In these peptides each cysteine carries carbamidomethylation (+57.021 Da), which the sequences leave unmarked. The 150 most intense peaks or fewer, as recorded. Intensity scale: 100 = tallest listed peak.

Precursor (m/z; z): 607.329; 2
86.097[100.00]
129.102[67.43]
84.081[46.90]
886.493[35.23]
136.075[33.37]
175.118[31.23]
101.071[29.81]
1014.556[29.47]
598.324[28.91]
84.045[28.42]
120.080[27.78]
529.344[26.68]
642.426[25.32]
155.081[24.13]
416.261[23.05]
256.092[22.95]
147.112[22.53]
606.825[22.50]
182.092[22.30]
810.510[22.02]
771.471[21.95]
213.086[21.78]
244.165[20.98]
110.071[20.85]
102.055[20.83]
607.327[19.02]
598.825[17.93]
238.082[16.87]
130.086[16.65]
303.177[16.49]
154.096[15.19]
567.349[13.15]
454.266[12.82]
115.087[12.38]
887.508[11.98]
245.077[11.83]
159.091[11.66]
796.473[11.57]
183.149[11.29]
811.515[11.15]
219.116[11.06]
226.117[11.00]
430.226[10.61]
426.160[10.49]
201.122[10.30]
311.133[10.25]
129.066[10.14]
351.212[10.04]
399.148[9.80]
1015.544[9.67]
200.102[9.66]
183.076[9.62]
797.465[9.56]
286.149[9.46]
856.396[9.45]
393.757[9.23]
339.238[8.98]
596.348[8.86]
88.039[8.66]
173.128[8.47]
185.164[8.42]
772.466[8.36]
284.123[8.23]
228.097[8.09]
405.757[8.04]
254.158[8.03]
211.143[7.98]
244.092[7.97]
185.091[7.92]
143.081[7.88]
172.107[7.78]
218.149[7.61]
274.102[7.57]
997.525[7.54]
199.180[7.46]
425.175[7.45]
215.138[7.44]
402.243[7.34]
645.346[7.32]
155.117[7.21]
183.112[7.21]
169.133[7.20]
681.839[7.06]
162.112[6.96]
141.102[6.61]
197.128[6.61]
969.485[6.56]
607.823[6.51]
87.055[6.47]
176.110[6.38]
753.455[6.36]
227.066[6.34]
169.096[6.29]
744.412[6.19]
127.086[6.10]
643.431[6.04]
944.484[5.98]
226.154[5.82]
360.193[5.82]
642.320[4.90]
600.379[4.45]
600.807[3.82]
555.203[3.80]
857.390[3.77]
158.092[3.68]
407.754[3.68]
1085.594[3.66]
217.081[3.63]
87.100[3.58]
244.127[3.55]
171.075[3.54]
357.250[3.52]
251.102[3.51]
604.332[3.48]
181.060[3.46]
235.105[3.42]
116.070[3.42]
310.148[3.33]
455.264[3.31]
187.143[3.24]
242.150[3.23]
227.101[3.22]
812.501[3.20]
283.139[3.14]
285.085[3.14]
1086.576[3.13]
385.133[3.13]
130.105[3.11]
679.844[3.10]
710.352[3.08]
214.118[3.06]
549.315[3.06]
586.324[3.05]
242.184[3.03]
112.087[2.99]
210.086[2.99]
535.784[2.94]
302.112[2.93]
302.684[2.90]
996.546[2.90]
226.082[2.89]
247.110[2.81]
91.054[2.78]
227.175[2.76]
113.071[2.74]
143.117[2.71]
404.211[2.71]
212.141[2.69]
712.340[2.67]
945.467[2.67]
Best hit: QAQDELLLQR (high, 99%)
PTMs: none | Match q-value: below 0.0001 | Measured neutral mass: 1212.643 Da
Identified fragments:
| m/z | ion |
|---|---|
| 84.045 | immonium E-H2O |
| 86.097 | immonium L/I |
| 87.100 | immonium L/I isotope |
| 88.039 | immonium D |
| 101.071 | a1 |
| 102.055 | immonium E |
| 112.087 | immonium R-NH3 |
| 158.092 | y1-NH3 |
| 172.107 | a2 |
| 175.118 | y1 |
| 182.092 | b2-H2O |
| 183.076 | b2-NH3 |
| 200.102 | b2 |
| 286.149 | y2-NH3 |
| 303.177 | y2 |
| 310.148 | b3-H2O |
| 311.133 | b3-NH3 |
| 416.261 | y3 |
| 425.175 | b4-H2O |
| 426.160 | b4-NH3 |
| 529.344 | y4 |
| 555.203 | b5-NH3 |
| 598.324 | parent-H2O++ |
| 598.825 | parent-H2O++ isotope |
| 607.327 | parent++ |
| 642.426 | y5 |
| 643.431 | y5 isotope |
| 753.455 | y6-H2O |
| 771.471 | y6 |
| 886.493 | y7 |
| 996.546 | y8-H2O |
| 997.525 | y8-NH3 |
| 1014.556 | y8 |
| 1085.594 | y9 |

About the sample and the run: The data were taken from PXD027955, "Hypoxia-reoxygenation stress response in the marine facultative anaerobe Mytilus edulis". Source organism: Mytilus edulis. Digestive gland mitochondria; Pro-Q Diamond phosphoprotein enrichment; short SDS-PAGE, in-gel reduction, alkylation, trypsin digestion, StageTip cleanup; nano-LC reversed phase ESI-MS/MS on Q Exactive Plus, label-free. Enzymatic digestion was performed using trypsin.